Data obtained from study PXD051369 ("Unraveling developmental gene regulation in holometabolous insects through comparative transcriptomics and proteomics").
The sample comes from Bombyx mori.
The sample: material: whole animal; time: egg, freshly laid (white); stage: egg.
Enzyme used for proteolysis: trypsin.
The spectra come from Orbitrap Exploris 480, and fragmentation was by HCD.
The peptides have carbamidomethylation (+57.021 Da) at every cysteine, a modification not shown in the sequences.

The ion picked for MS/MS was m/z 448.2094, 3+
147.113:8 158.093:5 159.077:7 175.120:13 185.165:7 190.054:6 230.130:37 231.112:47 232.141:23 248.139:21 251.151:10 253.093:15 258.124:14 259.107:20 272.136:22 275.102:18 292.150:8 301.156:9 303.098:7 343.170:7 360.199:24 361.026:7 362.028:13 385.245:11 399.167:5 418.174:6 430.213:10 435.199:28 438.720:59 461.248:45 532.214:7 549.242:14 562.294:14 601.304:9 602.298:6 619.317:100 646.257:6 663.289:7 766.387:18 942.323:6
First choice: VIHDSQNNYD[Dehydrated]R, probability 90%
PTMs: dehydration on D10; Chemical formula: C56H83N19O20; Precursor error: +0.1 ppm; Bonds covered: 5 of 10; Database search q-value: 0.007; Organism: Bombyx mori
Interpreted peaks:
147.113 8 ?
158.093 5 y1-NH3
159.077 7 ?
175.120 13 y1
185.165 7 a2
190.054 6 ?
230.130 37 ?
231.112 47 ?
232.141 23 ?
248.139 21 ?
251.151 10 ?
253.093 15 ?
258.124 14 ?
259.107 20 ?
272.136 22 y2
275.102 18 ?
292.150 8 ?
301.156 9 ?
303.098 7 ?
343.170 7 ?
360.199 24 ?
361.026 7 ?
362.028 13 ?
385.245 11 ?
399.167 5 ?
418.174 6 y3-NH3
430.213 10 ?
435.199 28 y3
438.720 59 ?
461.248 45 ?
532.214 7 y4-NH3
549.242 14 y4
562.294 14 ?
601.304 9 ?
602.298 6 ?
619.317 100 ?
646.257 6 y5-NH3
663.289 7 y5
766.387 18 ?
942.323 6 ?